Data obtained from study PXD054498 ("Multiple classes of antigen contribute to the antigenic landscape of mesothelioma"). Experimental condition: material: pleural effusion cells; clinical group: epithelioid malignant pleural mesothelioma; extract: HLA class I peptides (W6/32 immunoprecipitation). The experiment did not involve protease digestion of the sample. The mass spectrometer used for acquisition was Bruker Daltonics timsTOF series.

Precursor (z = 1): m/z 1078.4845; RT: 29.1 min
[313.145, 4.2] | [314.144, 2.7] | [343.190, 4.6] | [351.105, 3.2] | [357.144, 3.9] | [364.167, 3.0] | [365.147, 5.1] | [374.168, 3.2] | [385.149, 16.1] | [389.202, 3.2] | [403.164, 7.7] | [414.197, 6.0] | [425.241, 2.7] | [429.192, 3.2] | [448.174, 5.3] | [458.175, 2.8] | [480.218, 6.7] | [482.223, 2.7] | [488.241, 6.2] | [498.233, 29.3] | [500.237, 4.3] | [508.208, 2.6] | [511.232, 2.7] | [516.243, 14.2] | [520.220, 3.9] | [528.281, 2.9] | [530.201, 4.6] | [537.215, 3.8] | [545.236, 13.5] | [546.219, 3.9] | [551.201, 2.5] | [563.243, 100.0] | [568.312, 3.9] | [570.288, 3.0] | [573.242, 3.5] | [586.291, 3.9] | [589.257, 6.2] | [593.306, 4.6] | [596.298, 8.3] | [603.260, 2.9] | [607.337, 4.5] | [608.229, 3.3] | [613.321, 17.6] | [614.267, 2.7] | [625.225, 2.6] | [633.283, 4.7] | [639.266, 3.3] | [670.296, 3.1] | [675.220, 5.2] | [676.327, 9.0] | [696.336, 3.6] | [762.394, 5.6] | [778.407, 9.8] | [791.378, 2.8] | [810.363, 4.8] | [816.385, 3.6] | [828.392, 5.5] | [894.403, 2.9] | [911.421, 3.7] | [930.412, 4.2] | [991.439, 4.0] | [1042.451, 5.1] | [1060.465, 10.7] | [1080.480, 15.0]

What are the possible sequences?
SPMSIPTNTM - 0.99

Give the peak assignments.
313.145 -> PTN internal | 365.147 -> y3 | 403.164 -> b4 | 414.197 -> PTNT internal | 498.233 -> b5-18 | 516.243 -> b5 | 545.236 -> y5-18 | 546.219 -> y5-17 | 563.243 -> y5 | 676.327 -> y6 | 696.336 -> b7-18 | 810.363 -> b8-18 | 828.392 -> b8 | 894.403 -> y8 | 911.421 -> b9-18 | 991.439 -> y9 | 1060.465 -> precursor-18

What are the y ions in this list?
y3, y5, y6, y8 and y9.

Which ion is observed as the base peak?
m/z 563.243 is assigned as y5, that is, the last 5 residues (PTNTM), charge 1+.